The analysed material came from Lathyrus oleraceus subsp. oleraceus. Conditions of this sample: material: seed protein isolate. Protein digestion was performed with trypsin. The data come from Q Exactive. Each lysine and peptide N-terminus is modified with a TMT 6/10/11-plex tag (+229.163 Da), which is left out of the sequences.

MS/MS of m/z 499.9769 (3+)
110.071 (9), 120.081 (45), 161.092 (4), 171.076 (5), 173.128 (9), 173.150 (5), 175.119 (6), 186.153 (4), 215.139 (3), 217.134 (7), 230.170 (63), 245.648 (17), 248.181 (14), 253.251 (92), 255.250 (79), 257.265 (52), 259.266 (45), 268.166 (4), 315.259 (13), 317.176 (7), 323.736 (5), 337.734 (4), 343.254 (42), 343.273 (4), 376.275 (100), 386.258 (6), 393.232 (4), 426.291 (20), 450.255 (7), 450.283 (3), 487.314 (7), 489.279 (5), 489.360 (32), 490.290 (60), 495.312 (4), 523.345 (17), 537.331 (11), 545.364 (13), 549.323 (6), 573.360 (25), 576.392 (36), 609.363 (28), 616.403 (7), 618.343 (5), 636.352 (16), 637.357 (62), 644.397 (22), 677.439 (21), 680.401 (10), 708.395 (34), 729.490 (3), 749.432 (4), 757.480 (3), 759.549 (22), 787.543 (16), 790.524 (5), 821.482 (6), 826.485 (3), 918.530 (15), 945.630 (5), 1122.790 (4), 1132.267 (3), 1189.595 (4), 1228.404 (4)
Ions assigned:
y1 376.28
y2 489.36
y3 576.39
y4 677.44
y5 790.52
b1 343.25
b2 490.29
b3 637.36
b4 708.40
b5 821.48
b2-CH4SO 426.29
b3-CH4SO 573.36
b4-CH4SO 644.40
b5-CH4SO 757.48
a1 315.26
a3 609.36
a4 680.40
LT internal 215.14
imm. F 120.08
intact tag 230.17
Top candidate: IM(ox)FALTSIK [0.99]
Mods: oxidation on M2; Molecular formula: C64[13C]8H122N12[15N]2O17S; Precursor mass error: +3.1 ppm; Explained intensity: 53%; Backbone bonds with an ion: 8 of 8; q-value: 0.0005; Protein match: Ribosomal 40S subunit protein S18A (KIW84_012655, A0A9D5GWX8); Location: 26-34